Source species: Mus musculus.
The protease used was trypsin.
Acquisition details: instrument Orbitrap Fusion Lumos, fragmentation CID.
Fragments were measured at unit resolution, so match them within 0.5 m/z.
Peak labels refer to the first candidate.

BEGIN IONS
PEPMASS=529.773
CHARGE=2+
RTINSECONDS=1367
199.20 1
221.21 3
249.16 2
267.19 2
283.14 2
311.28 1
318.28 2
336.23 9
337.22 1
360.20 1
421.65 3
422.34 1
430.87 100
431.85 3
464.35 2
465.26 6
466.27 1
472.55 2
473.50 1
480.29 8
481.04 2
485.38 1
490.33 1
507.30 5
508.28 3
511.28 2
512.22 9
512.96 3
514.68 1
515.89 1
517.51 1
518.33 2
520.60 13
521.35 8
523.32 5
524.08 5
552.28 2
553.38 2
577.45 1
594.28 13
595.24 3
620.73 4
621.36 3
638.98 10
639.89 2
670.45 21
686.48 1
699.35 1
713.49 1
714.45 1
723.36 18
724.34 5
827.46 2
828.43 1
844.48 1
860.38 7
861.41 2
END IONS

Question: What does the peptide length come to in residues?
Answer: Residues: 9.

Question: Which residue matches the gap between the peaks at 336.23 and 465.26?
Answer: A residue mass of 129.04, that of glutamate (E), matches the observed gap of 129.03.

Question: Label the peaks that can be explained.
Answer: y4 507.30; y5 594.28; y6 723.36; y7 860.38; y7^2+ 430.87; y8^2+ 480.29; b3 336.23; b4 465.26; b3-18 318.28; parent-18^2+ 520.60; b4 iso1 466.27; y5 iso1 595.24; y6 iso1 724.34; y7 iso1 861.41

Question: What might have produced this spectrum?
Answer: VVHESFQGR
Confidence in the match: 0.99

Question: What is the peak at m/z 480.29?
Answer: The identity of the m/z 480.29 peak is y8^2+: the last 8 residues (VHESFQGR), charge 2+.

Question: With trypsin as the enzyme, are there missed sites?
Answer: The peptide contains none.

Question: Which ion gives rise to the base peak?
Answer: m/z 430.87 = y7^2+; the last 7 residues (HESFQGR), charge 2+.